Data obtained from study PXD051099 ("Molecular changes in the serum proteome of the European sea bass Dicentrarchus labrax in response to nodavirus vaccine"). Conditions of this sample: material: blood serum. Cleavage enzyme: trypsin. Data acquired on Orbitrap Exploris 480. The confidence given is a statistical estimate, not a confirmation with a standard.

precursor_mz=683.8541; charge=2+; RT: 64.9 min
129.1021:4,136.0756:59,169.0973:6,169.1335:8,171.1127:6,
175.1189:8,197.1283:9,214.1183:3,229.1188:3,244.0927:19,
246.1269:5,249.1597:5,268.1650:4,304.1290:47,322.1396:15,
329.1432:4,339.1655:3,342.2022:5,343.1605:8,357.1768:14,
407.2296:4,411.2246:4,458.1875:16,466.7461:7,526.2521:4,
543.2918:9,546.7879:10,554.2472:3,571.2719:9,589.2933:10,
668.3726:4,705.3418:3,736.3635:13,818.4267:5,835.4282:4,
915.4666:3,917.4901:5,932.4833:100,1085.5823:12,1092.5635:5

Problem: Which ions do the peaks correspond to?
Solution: immonium Y 136.0756, int PV-CO 169.1335, y(1) 175.1189, int PV 197.1283, b(3)-H2O 304.1290, b(3) 322.1396, y(8)++ 466.7461, y(5) 589.2933, y(6) 736.3635, y(7) 835.4282, y(8) 932.4833

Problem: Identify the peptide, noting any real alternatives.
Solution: GTYIPVFPTSER
How sure: 99%

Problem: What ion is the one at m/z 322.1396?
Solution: mz=322.1396; ion=b(3); description=the first 3 residues (GTY), charge 1+